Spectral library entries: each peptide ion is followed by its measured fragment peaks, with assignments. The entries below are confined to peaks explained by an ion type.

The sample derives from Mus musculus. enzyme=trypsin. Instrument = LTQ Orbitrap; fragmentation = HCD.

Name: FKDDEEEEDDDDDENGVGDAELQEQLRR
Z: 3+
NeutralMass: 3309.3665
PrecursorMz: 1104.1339
mass: [120.081, 175.119, 272.123, 276.171, 342.093, 356.109, 359.155, 360.104, 370.125, 374.120, 388.134, 391.198, 471.774, 475.131, 489.147, 571.817, 572.363, 657.843, 684.378, 735.888, 792.907, 812.438, 848.424, 857.430, 914.944, 925.518, 942.540, 972.458, 1029.969, 1087.483, 1125.599, 1142.631, 1144.990, 1297.643, 1338.557, 1460.597, 1518.109, 1518.615]
relInt: [36, 61, 13, 27, 45, 41, 13, 40, 35, 24, 14, 35, 9, 14, 10, 100, 12, 24, 15, 36, 30, 30, 15, 91, 78, 12, 11, 41, 35, 40, 12, 45, 15, 60, 15, 10, 11, 36]
ion: ["immonium F", "y1", "internal VGD", "b2", "internal DDE-H2O", "internal DEE-H2O", "internal KDD", "internal DDE", "internal EEE-H2O", "internal DEE", "internal EEE", "b3", "y7^2+", "internal EDDD", "internal DDEE", "y9^2+", "y4", "y11^2+", "y5-NH3", "y13^2+", "y14^2+", "y6-NH3", "y15-H2O^2+", "y15^2+", "y16^2+", "y7-NH3", "y7", "y17^2+", "y18^2+", "y19^2+", "y9-NH3", "y9", "y20^2+", "y11-NH3", "y23^2+", "y25^2+", "y26^2+", "y26^2+ 13C"]
ID confidence: 99%

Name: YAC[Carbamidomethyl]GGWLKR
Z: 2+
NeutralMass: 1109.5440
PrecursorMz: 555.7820
mass: [115.050, 133.043, 136.076, 158.092, 159.092, 175.119, 207.113, 218.058, 235.107, 242.186, 275.081, 301.129, 303.213, 358.713, 395.138, 416.298, 430.217, 438.729, 461.163, 474.247, 602.378, 659.398, 716.419, 859.421, 876.450, 947.488]
relInt: [4, 21, 100, 3, 10, 35, 53, 3, 18, 7, 7, 6, 11, 8, 3, 9, 5, 50, 3, 11, 4, 17, 62, 7, 90, 30]
ion: ["internal GG", "immonium C(cam)", "immonium Y", "y1-NH3", "immonium W", "y1", "a2", "internal C[Carbamidomethyl]G", "b2", "internal LK", "internal C[Carbamidomethyl]GG", "internal GGW", "y2", "y6^2+", "b3", "y3", "y7-NH3^2+", "y7^2+", "internal C[Carbamidomethyl]GGW", "y8^2+", "y4", "y5", "y6", "y7-NH3", "y7", "y8"]
ID confidence: 99%

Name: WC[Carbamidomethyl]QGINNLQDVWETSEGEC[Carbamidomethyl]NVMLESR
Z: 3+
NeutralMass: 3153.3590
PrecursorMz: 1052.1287
mass: [133.043, 158.092, 159.092, 175.119, 187.071, 189.087, 229.092, 244.093, 262.151, 275.081, 286.155, 288.135, 289.096, 316.129, 342.177, 346.118, 347.118, 391.193, 399.168, 417.177, 459.203, 475.173, 504.277, 532.196, 617.287, 635.320, 645.282, 734.385, 759.329, 848.429, 873.359, 969.430, 1008.461, 1137.505, 1194.524, 1229.543, 1311.582, 1323.570, 1328.601, 1410.606, 1511.650, 1622.675, 1640.693, 1826.756]
relInt: [6, 4, 86, 29, 4, 5, 12, 14, 68, 5, 6, 8, 7, 22, 16, 15, 18, 31, 7, 6, 6, 7, 35, 8, 18, 60, 18, 17, 7, 20, 5, 7, 42, 17, 100, 7, 6, 23, 7, 34, 37, 7, 17, 6]
ion: ["immonium C(cam)", "y1-NH3", "immonium W", "y1", "internal EG", "internal TS", "internal NN", "internal QD", "y2", "internal C[Carbamidomethyl]N", "internal VW", "internal WE-CO", "internal C[Carbamidomethyl]Q", "internal WE", "internal INN", "internal C[Carbamidomethyl]QG", "b2", "y3", "internal WET-H2O", "internal WET", "internal C[Carbamidomethyl]QGI", "b3", "y4", "b4", "a5", "y5", "b5", "y6", "b6", "y7", "b7", "b8-NH3", "y8", "y9", "y10", "b10", "b11-NH3", "y11", "b11", "y12", "y13", "y14-H2O", "y14", "y15"]
ID confidence: 99%

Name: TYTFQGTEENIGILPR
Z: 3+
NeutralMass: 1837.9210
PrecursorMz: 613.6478
mass: [120.081, 136.076, 175.119, 186.087, 226.082, 228.134, 237.123, 244.093, 255.145, 265.117, 272.171, 276.134, 348.155, 366.165, 368.230, 385.256, 495.223, 498.341, 555.360, 668.445, 782.485, 911.528, 1039.436, 1141.617]
relInt: [38, 63, 12, 4, 7, 2, 31, 3, 17, 9, 15, 2, 3, 3, 2, 15, 3, 12, 100, 11, 9, 4, 3, 2]
ion: ["immonium F", "immonium Y", "y1", "internal QG", "internal EN-H2O", "internal NI", "a2", "internal EN", "y2-NH3", "b2", "y2", "internal FQ", "b3-H2O", "b3", "y3-NH3", "y3", "b4-H2O", "y4", "y5", "y6", "y7", "y8", "b9-H2O", "y10"]
ID confidence: 99%

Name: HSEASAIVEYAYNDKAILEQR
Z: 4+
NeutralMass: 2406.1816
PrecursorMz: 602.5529
mass: [110.071, 136.076, 175.119, 201.123, 207.113, 225.098, 229.118, 235.108, 265.118, 278.113, 286.151, 293.112, 303.177, 349.150, 354.141, 364.150, 392.182, 393.140, 425.177, 432.220, 494.199, 512.211, 543.800, 545.303, 555.253, 565.237, 583.247, 625.331, 652.337, 658.388, 660.849, 668.335, 678.321, 696.330, 729.425, 733.871, 742.381, 795.402, 797.896, 798.395, 806.901, 856.436, 857.520, 866.900, 924.440, 972.546, 1069.569, 1086.590, 1232.632, 1249.656, 1320.691]
relInt: [20, 100, 13, 11, 12, 10, 14, 9, 12, 7, 4, 6, 24, 4, 5, 7, 4, 5, 8, 13, 16, 9, 11, 29, 8, 36, 73, 22, 5, 26, 26, 11, 10, 65, 37, 4, 35, 8, 10, 13, 26, 11, 17, 4, 13, 14, 7, 24, 5, 14, 8]
ion: ["immonium H", "immonium Y", "y1", "internal VE-CO", "internal YA-CO", "b2", "internal VE", "internal YA", "internal EY-CO", "internal YN", "y2-NH3", "internal EY", "y2", "internal AYN", "b3", "internal EYA", "internal VEY", "internal YND", "b4", "y3", "b5-H2O", "b5", "y9^2+", "y4", "a6", "b6-H2O", "b6", "y10^2+", "y11-NH3^2+", "y5", "y11^2+", "a7", "b7-H2O", "b7", "y6", "y12-NH3^2+", "y12^2+", "b8", "y13-H2O^2+", "y13-NH3^2+", "y13^2+", "y14^2+", "y7", "b16-NH3^2+", "b9", "y8", "y9-NH3", "y9", "y10-NH3", "y10", "y11"]
ID confidence: 99%

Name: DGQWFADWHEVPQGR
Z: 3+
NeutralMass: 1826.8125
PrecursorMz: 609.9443
mass: [110.072, 120.081, 145.061, 159.092, 173.056, 175.119, 186.088, 191.118, 219.113, 226.119, 232.140, 267.109, 283.104, 301.114, 306.160, 324.146, 334.156, 360.199, 366.177, 411.714, 439.171, 440.224, 453.186, 457.251, 487.193, 496.241, 504.754, 510.210, 520.219, 552.255, 556.320, 562.267, 568.215, 597.786, 667.351, 671.319, 685.362, 755.847, 764.359, 822.421, 1008.500, 1123.528, 1194.564, 1341.630]
relInt: [14, 24, 15, 41, 30, 7, 8, 4, 4, 6, 6, 8, 11, 27, 14, 13, 5, 4, 4, 47, 4, 13, 7, 100, 7, 15, 24, 5, 5, 3, 57, 12, 5, 25, 6, 33, 80, 10, 13, 54, 20, 11, 17, 5]
ion: ["immonium H", "immonium F", "a2", "immonium W", "b2", "y1", "internal GQ", "internal FA-CO", "internal FA", "internal PQ", "y2", "internal HE", "b3-H2O", "b3", "internal WF-CO", "internal WH", "internal WF", "y3", "internal HEV", "y7^2+", "internal DWH", "y4-NH3", "internal WHE", "y4", "b4", "y8-NH3^2+", "y8^2+", "internal ADWH", "internal WFAD", "internal WHEV", "y5", "y9^2+", "internal DWHE", "y10^2+", "y6-H2O", "y11^2+", "y6", "y12-NH3^2+", "y12^2+", "y7", "y8", "y9", "y10", "y11"]
ID confidence: 99%